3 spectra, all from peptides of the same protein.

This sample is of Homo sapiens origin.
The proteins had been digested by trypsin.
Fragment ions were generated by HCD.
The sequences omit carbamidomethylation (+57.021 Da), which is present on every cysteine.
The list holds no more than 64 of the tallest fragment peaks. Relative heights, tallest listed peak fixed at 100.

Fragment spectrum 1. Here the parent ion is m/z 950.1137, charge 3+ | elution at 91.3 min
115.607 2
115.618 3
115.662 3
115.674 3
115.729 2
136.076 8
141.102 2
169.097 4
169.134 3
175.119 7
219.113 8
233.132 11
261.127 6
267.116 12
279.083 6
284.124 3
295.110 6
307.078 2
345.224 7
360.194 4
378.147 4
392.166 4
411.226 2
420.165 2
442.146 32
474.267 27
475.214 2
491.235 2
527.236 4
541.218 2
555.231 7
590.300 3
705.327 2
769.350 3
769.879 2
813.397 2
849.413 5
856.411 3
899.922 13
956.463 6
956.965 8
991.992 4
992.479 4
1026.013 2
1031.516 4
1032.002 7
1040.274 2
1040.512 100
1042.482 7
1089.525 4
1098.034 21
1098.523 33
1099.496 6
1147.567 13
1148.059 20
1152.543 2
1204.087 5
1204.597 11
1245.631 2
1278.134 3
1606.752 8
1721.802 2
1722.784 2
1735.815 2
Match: YMM[Oxidation]IVDPAISSSGPAGSYRPYDEGLR
Confidence: 95%
What each peak is: 1040.512 = y20^2+, 442.146 = b3, 474.267 = y4, 1098.034 = y21^2+, 1148.059 = y22^2+ 13C, 899.922 = y17^2+, 1147.567 = y22^2+, 267.116 = a2, 233.132 = internal M[Oxidation]I-CO, 1204.597 = y23^2+ 13C, 956.965 = y18^2+ 13C, 1606.752 = y15-H2O, 136.076 = imm Y, 1032.002 = y20-NH3^2+, 555.231 = b4, 345.224 = y3, 175.119 = y1, 295.110 = b2, 956.463 = y18^2+, 261.127 = internal M[Oxidation]I, 279.083 = internal MM[Oxidation], 849.413 = y7, 1204.087 = y23^2+, 527.236 = a4, 360.194 = internal M[Oxidation]IV, 392.166 = internal MM[Oxidation]I, 378.147 = b3-CH4SO, 1031.516 = y20-H2O^2+, 169.097 = internal PA, 1089.525 = y21-NH3^2+, 991.992 = y19^2+, 284.124 = internal DPA, 856.411 = y16^2+, 590.300 = b5-CH4SO, 705.327 = b6-CH4SO, 141.102 = internal PA-CO, 491.235 = b4-CH4SO

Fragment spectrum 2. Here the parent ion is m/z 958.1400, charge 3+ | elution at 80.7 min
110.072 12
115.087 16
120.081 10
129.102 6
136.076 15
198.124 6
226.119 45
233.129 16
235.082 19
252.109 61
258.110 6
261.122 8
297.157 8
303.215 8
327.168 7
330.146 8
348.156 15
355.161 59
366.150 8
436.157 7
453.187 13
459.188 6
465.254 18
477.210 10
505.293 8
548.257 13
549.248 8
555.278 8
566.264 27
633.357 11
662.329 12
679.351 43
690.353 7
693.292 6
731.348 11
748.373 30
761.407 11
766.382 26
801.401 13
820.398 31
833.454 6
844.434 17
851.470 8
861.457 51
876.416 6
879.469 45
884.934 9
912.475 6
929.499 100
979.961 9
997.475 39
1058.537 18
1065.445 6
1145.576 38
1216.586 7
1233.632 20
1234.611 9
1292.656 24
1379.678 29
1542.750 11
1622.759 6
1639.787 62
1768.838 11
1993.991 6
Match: NHNSLLSLPQEPYSFSEPAQQAMRK
Confidence: 99%
What each peak is: 929.499 = y8, 1639.787 = y14, 252.109 = b2, 355.161 = internal PQE, 861.457 = b8-H2O, 226.119 = internal PQ, 879.469 = b8, 679.351 = b6, 997.475 = y17^2+, 1145.576 = y10, 820.398 = y14^2+, 748.373 = b7-H2O, 1379.678 = y12, 566.264 = b5, 766.382 = b7, 1292.656 = y11, 1233.632 = b11, 235.082 = b2-NH3, 465.254 = y8^2+, 1058.537 = y9, 233.129 = internal PY-CO, 136.076 = imm Y, 348.156 = internal PYS, 548.257 = b5-H2O, 453.187 = b4, 662.329 = b6-NH3, 110.072 = imm H, 1768.838 = y15, 633.357 = y5, 761.407 = y6, 1542.750 = y13, 120.081 = imm F, 884.934 = y15^2+, 851.470 = a8, 330.146 = internal PYS-H2O, 303.215 = y2, 549.248 = b5-NH3, 505.293 = y4, 366.150 = b3, 261.122 = internal PY, 297.157 = internal PAQ, 1216.586 = b11-NH3, 690.353 = y12^2+, 436.157 = b4-NH3, 876.416 = y15-NH3^2+, 129.102 = y1-H2O, 198.124 = internal PQ-CO, 258.110 = internal QE, 1622.759 = y14-NH3, 912.475 = y8-NH3

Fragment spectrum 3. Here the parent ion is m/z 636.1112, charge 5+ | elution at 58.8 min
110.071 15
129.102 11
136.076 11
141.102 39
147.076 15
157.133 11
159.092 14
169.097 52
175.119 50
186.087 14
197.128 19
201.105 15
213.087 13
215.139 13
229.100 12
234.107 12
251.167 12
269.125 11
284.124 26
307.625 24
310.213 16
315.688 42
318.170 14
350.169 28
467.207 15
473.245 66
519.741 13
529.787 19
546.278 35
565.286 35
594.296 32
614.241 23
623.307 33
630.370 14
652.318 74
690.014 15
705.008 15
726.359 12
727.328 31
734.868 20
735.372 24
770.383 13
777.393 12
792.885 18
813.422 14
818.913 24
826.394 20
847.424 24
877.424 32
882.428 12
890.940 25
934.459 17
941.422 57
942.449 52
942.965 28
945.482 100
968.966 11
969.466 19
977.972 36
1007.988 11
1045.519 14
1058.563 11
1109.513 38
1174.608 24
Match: RYM[Oxidation]M[Oxidation]IVDPAISSSGPAGSYRPYDEGLRR
Confidence: 99%
What each peak is: 652.318 = y18^3+, 941.422 = b7, 169.097 = internal PA, 175.119 = y1, 315.688 = y5^2+, 141.102 = internal PA-CO, 1109.513 = b9, 977.972 = y18^2+, 565.286 = y15^3+, 546.278 = y14^3+, 623.307 = y17^3+, 877.424 = b7-CH4SO, 594.296 = y16^3+, 727.328 = b5, 284.124 = internal DPA, 890.940 = y16^2+, 847.424 = y15^2+, 307.625 = b4^2+, 735.372 = y12^2+ 13C, 818.913 = y14^2+, 614.241 = b4, 826.394 = b6, 734.868 = y12^2+, 969.466 = y18-NH3^2+, 934.459 = y17^2+, 690.014 = y19^3+, 467.207 = b3, 630.370 = y5, 1045.519 = b9-CH4SO, 213.087 = internal DP, 770.383 = y13^2+, 519.741 = b8^2+, 882.428 = y16-NH3^2+, 234.107 = b3^2+, 251.167 = y4^2+, 726.359 = y12-NH3^2+, 968.966 = y18-H2O^2+, 136.076 = imm Y

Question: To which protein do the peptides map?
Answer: Lysosomal alpha-glucosidase (GAA, P10253).

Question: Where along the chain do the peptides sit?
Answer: RYMMIVDPAISSSGPAGSYRPYDEGLRR (437-464), YMMIVDPAISSSGPAGSYRPYDEGLR (438-463), NHNSLLSLPQEPYSFSEPAQQAMRK (673-697).

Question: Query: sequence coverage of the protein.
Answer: covered=53; length=952 residues; coverage=6%